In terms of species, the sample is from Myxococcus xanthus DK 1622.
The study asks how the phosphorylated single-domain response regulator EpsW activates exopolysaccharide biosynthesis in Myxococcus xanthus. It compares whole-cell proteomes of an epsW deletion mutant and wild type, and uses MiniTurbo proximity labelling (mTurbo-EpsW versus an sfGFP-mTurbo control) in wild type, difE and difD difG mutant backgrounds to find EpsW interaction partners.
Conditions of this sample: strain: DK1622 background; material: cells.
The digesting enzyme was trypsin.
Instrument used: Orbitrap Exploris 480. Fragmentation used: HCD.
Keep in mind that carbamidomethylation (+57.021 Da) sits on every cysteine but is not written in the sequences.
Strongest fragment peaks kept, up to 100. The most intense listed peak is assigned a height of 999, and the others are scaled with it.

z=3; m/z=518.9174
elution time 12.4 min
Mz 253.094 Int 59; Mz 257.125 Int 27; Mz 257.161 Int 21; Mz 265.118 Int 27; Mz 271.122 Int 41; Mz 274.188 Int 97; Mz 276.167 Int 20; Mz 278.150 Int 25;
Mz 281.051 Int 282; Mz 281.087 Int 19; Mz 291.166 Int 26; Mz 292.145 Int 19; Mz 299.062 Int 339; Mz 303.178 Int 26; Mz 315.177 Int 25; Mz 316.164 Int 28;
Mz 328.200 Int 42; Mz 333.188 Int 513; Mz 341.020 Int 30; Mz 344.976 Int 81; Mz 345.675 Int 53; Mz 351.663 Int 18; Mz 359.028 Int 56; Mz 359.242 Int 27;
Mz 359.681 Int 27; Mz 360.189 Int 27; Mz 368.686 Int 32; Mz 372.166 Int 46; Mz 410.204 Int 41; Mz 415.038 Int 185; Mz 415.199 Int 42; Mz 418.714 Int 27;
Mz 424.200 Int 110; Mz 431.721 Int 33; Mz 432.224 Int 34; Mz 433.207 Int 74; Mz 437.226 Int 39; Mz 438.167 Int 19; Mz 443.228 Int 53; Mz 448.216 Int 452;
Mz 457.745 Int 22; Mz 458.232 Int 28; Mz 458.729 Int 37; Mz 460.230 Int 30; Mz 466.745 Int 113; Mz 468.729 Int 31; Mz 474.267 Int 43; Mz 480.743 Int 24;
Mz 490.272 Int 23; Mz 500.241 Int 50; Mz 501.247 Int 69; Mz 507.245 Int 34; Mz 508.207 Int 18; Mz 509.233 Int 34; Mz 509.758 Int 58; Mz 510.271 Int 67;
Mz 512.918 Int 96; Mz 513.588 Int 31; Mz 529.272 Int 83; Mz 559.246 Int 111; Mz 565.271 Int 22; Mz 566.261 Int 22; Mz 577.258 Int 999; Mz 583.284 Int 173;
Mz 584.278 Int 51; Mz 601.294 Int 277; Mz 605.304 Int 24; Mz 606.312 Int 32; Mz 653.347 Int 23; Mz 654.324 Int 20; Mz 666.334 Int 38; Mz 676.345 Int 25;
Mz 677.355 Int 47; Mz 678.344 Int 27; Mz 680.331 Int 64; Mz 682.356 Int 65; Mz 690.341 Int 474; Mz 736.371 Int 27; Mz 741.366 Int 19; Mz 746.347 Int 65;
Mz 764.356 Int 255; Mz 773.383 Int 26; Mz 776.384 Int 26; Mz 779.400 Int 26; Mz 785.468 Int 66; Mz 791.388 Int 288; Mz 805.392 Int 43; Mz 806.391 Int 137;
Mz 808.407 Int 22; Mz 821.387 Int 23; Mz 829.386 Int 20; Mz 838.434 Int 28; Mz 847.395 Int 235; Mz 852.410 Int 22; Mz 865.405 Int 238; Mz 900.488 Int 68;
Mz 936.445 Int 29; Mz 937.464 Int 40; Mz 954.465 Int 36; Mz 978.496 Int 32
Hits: {"KQADGTYTLEDGTR": 0.99}
Mods: none
Formula: C64H103N19O26
Monoisotopic mass: 1553.7322 Da
Precursor error: -1.2 ppm
Backbone bonds with an ion: 10 of 13
From protein: Peptidase, M4 (Thermolysin) family (MXAN_2754, Q1D8Q2)
Position in protein: 420-433
Protein's organism: Myxococcus xanthus
Observed mass: 1553.730 Da
Residues whose order the peaks leave open: K1-Q2, G5-T6, T13-R14
Ions assigned:
y2	276.167
y3	333.188
y4	448.216
y5	577.258
y6	690.341
y6++	345.675
y7	791.388
b2	257.161
b3	328.200
b4	443.228
b6	601.294
b7	764.356
b8	865.405
b8++	433.207
b9	978.496
y3-H2O	315.177
y3-NH3	316.164
y5-H2O	559.246
y7-H2O	773.383
y8-H2O	936.445
y8-H2O++	468.729
b6-H2O	583.284
b6-H2O++	292.145
b7-H2O	746.347
b8-H2O	847.395
b8-H2O++	424.200
b9-H2O++	480.743
p-H2O+++	512.918
internal TY	265.118
internal YTLE	507.245